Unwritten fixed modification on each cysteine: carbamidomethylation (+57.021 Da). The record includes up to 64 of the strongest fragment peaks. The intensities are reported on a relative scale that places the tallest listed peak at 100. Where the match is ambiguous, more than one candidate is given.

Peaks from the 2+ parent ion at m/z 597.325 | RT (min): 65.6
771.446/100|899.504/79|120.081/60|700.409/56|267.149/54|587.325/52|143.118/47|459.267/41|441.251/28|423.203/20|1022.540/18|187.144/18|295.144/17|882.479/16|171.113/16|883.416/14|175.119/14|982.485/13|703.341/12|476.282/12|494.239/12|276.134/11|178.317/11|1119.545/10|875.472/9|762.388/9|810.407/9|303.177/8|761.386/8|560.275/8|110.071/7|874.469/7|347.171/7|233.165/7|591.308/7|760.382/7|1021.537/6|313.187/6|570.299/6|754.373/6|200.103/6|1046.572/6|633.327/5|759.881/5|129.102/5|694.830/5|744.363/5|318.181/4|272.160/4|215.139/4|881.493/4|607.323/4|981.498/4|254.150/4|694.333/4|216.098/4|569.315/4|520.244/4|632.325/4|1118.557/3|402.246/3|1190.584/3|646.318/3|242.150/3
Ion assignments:
y1 175.12
y2 303.18
y3 402.25
y4 459.27
y5 587.33
y6 700.41
y7 771.45
y8 899.50
y9 1046.57
b2 295.14
b3 423.20
b4 494.24
b5 607.32
y5-NH3 570.30
y8-NH3 882.48
a2 267.15
int(QA) 200.10
int(LQ) 242.15
int(FQ) 276.13
int(QAL) 313.19
int(FQA) 347.17
imm(F) 120.08
Suggested sequence: FFQALQGVQR
Match confidence: near certain
Modified residues: none; Formula: C55H84N16O14; Calculated monoisotopic mass: 1192.6353 Da; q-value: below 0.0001; Order not fixed by the main ion series: none

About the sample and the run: Conditions of this sample: organism: Homo sapiens; method: Orbitrap Fusion Lumos, trypsin digest, EThcD. Enzyme: trypsin. Spectra were acquired by HCD fragmentation.